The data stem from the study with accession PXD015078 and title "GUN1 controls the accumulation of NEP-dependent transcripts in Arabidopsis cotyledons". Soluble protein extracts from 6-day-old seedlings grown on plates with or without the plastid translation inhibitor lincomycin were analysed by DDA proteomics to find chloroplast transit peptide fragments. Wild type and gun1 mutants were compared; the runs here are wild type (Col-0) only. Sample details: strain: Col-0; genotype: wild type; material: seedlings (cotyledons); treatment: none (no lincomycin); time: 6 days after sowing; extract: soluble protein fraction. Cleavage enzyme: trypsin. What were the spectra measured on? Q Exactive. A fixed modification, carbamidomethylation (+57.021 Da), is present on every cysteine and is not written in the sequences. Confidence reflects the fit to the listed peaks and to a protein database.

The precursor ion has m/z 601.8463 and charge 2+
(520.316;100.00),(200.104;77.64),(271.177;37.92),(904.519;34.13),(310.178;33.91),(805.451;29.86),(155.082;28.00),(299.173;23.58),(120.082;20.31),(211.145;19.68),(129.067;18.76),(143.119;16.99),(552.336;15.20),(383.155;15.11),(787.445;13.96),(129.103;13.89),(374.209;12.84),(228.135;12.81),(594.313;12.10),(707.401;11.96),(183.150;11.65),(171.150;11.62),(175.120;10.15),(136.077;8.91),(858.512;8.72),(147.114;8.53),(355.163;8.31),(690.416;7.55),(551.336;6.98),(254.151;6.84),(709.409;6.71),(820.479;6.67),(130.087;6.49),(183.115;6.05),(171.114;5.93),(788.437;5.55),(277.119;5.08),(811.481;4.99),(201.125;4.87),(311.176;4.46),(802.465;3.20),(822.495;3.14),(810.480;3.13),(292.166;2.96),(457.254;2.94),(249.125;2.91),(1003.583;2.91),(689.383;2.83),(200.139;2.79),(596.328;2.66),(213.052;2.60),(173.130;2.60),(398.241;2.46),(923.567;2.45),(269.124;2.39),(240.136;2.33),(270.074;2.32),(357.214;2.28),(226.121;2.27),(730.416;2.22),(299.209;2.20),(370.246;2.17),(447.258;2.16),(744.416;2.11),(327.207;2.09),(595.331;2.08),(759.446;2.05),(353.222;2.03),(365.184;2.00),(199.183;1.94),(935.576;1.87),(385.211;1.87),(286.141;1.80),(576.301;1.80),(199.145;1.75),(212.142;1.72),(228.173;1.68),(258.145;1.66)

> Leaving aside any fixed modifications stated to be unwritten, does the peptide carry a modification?
Yes. Modification(s): formylation on S6.

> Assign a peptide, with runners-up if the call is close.
- AGAVVS[+27.9949]GIPLYK [very likely, 90%]

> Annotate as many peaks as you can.
b2: 129.067
y1-H2O: 129.103
y1-NH3: 130.087
Imm-Y: 136.077
internal-AV-CO: 143.119
y1: 147.114
internal-AV: 171.114
internal-VV-CO: 171.150
internal-IP-CO: 183.150
internal-VV: 199.145
b3: 200.104
internal-IP: 211.145
internal-GAV: 228.135
a4: 271.177
internal-S[+27.9949]GI: 286.141
y2-H2O: 292.166
b4: 299.173
y2: 310.178
internal-GAVV: 327.207
a5: 370.246
internal-PLY: 374.209
internal-AVVS[+27.9949]: 385.211
b5: 398.241
y4: 520.316
y6: 690.416
y7-H2O: 787.445
y7: 805.451
y8: 904.519
y9: 1003.583

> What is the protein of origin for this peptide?
Bifunctional enolase 2/transcriptional activator (ENO2, P25696), residues 126 to 137; number of other genes with the same peptide: 2.

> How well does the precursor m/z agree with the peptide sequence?
The calculated m/z equals 601.8426; accordingly, the error equals +6.1 ppm.

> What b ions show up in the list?
b2, b3, b4 and b5.

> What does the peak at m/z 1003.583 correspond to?
What appears at m/z 1003.583 is y9, namely the last 9 residues (VVSGIPLYK), charge 1+.